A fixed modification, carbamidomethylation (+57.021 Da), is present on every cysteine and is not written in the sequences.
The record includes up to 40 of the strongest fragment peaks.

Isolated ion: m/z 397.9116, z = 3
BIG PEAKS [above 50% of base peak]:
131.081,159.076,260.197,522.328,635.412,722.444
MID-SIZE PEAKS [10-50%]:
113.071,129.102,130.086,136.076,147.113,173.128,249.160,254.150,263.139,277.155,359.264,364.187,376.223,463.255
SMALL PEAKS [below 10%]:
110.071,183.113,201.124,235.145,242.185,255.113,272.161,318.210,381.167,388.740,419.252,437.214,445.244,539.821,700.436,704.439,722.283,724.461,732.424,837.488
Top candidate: IAAVHAIANLAK - 90%
PTMs: none
Elemental formula: C54H94N16O14
Precursor mass error: -0.5 ppm
Intensity explained: 13%
Cleavages seen: 4 of 11
Residues whose order the peaks leave open: A2-V4, A6-A11
Peaks accounted for:
* 147.11 = y1
* 700.44 = y7
* 837.49 = y8
* 419.25 = y8^2+
* 539.82 = y11^2+
* 129.10 = y1-H2O
* 130.09 = y1-NH3
* 201.12 = y2-NH3
* 110.07 = imm H
Likely interfering peptide: ASIYVLK, 2+, precursor 397.24. Ions: b2 159.08, y2 260.20, b3 272.16, y3 359.26, y4 522.33, y5 635.41, y6 722.44

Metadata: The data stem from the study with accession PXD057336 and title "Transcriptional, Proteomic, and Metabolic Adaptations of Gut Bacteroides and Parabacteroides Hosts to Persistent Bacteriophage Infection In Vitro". The enzyme used for digestion was trypsin. Setup: Orbitrap Exploris 480, HCD.